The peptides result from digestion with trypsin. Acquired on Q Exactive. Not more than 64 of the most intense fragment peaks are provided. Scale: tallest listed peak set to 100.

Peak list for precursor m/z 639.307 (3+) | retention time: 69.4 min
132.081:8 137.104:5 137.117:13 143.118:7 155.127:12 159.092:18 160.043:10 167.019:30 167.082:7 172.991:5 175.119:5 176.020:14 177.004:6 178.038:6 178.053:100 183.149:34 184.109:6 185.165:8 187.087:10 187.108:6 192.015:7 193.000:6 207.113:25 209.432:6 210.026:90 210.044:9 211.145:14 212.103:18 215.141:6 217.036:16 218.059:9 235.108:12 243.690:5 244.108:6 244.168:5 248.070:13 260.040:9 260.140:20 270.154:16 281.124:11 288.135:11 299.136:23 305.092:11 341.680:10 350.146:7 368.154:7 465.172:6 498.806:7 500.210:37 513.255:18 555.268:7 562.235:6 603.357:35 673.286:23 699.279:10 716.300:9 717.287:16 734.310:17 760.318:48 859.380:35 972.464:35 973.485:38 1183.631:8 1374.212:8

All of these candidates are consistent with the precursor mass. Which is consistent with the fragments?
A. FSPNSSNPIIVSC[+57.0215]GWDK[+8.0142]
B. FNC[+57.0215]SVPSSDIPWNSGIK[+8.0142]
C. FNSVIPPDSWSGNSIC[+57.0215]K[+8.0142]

Answer: A

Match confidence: near certain, 99%
Assignments: y(1) = 155.127, y(2) = 270.154, y(4) = 513.255, y(5) = 673.286, y(6) = 760.318, y(7) = 859.380, y(8) = 972.464, b(2) = 235.108, b(7) = 734.310, y(1)-H2O = 137.117, b(7)-H2O = 716.300, b(7)-NH3 = 717.287, a(2) = 207.113, int(SPN-H2O) = 281.124, int(SPN) = 299.136, int(SC[+57.0215]G) = 305.092, int(PNSSN) = 500.210, W immonium = 159.092